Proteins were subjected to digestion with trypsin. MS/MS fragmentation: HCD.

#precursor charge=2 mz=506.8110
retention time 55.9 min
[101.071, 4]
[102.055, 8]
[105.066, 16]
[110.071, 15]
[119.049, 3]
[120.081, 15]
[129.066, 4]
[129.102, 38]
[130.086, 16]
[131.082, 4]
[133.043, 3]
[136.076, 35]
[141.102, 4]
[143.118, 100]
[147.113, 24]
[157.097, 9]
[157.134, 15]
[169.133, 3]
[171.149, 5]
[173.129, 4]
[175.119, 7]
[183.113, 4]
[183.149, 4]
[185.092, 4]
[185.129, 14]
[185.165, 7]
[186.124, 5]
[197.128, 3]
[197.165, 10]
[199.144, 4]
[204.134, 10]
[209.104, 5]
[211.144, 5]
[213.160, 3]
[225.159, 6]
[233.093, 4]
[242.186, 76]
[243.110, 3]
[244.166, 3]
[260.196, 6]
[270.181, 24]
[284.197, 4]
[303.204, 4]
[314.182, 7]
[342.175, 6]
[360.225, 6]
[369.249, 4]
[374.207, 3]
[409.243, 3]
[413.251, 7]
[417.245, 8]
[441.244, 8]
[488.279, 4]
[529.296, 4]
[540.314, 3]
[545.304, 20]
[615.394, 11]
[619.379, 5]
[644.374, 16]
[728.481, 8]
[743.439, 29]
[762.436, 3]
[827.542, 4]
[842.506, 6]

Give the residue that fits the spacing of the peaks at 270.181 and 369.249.
Gap of 99.068 observed, consistent with residue mass 99.068 for valine (V).

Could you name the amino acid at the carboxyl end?
K, that is, lysine.

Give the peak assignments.
y1 +K 147.113, y2 +G 204.134, y3 +V 303.204, y4 +G 360.225, y5 +G 417.245, y6 +A 488.279, y7 +G 545.304, y8 +V 644.374, y9 +V 743.439, y10 +V 842.506, b2 +(cam)-LV 270.181, b3 +V 369.249, y1-18 129.102, y1-17 130.086, y2-18 186.124, a1 143.118, a2 242.186, int(GA-28) 101.071, int(GA) 129.066, int(VG) 157.097, int(VV-28) 171.149, int(VV) 199.144, int(GAGG) 243.110

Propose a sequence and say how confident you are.
* (cam)-LVVVGAGGVGK (prob. 85%)

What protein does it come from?
GTPase HRas (HRAS, P01112, Homo sapiens), residues 6 to 16 (shared; other genes: 9).

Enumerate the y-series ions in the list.
y1, y2, y3, y4, y5, y6, y7, y8, y9 and y10.

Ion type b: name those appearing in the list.
b2 and b3.

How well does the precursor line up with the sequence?
The error is -0.2 ppm relative to the theoretical m/z of 506.8111.